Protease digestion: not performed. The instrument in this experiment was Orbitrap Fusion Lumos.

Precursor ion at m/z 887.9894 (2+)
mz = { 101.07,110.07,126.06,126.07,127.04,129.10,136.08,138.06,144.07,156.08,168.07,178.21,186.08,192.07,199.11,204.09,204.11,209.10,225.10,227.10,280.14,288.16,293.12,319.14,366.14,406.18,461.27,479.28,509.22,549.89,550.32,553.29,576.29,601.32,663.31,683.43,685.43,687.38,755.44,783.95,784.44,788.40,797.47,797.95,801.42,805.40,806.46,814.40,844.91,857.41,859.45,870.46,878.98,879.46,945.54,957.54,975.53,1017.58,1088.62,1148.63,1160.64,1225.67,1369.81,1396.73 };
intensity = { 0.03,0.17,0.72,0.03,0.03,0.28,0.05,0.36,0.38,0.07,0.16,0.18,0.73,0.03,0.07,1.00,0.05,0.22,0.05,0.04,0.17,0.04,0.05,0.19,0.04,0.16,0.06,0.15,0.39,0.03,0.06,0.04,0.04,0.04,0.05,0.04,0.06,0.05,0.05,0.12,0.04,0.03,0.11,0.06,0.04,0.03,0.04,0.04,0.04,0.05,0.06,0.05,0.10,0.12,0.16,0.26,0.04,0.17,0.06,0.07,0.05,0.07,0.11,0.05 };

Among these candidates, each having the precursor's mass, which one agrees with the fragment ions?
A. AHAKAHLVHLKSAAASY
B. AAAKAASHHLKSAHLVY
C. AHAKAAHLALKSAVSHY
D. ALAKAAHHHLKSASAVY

It is C, AHAKAAHLALKSAVSHY. The counts of b and y ions that match are 5 for A, 1 for B, 15 for C and 2 for D.

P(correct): 99%
Peak labels: 209.10 [b2], 319.14 [y2], 110.07 [imm. H], 280.14 [b3], 406.18 [y3], 479.28 [b5], 783.95 [y15^2], 797.47 [b16^2], 1369.81 [b14], 878.98 [precursor-18^2], 1225.67 [y11], 1088.62 [y10], 550.32 [b6], 461.27 [b5-18], 136.08 [imm. Y], 687.38 [b7], 663.31 [y6], 576.29 [y5], 975.53 [y9]